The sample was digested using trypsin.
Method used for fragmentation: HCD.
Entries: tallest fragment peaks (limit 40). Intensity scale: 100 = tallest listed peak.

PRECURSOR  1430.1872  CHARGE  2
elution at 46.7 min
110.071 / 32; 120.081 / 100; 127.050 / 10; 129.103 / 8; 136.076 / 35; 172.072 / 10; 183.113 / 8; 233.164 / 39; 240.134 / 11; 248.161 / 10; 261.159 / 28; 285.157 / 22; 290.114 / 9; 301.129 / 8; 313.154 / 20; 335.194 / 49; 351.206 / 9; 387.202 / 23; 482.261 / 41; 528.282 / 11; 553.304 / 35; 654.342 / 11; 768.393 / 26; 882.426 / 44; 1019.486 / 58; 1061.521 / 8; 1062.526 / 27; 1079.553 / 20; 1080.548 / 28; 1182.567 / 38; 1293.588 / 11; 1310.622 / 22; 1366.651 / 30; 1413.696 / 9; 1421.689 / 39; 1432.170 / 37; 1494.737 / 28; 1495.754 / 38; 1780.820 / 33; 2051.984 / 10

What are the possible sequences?
LFLGNYTGNVGNDALQYHNNTAFSTK
Reliability: 0.99

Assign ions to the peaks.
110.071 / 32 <Imm-H>; 120.081 / 100 <Imm-F>; 127.050 / 10 <n/a>; 129.103 / 8 <y1-H2O>; 136.076 / 35 <Imm-Y>; 172.072 / 10 <int. GN>; 183.113 / 8 <n/a>; 233.164 / 39 <a2>; 240.134 / 11 <n/a>; 248.161 / 10 <y2>; 261.159 / 28 <b2>; 285.157 / 22 <int. LGN>; 290.114 / 9 <n/a>; 301.129 / 8 <int. YH>; 313.154 / 20 <n/a>; 335.194 / 49 <y3>; 351.206 / 9 <n/a>; 387.202 / 23 <n/a>; 482.261 / 41 <y4>; 528.282 / 11 <b5-NH3>; 553.304 / 35 <y5>; 654.342 / 11 <y6>; 768.393 / 26 <y7>; 882.426 / 44 <y8>; 1019.486 / 58 <y9>; 1061.521 / 8 <b10-H2O>; 1062.526 / 27 <b10-NH3>; 1079.553 / 20 <b10>; 1080.548 / 28 <b10 isotope>; 1182.567 / 38 <y10>; 1293.588 / 11 <y11-NH3>; 1310.622 / 22 <y11>; 1366.651 / 30 <n/a>; 1413.696 / 9 <n/a>; 1421.689 / 39 <precursor-NH3²⁺>; 1432.170 / 37 <n/a>; 1494.737 / 28 <y13>; 1495.754 / 38 <n/a>; 1780.820 / 33 <y16>; 2051.984 / 10 <n/a>

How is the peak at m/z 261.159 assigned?
The ion at m/z 261.159 is b2, corresponding to the first 2 residues (LF), charge 1+.

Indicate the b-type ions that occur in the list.
b2 and b10.

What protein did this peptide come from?
Angiopoietin-related protein 7 (ANGPTL7, O43827), residues 249 to 274.

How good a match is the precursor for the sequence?
The calculated m/z comes out at 1430.1885, for an error of -0.9 ppm.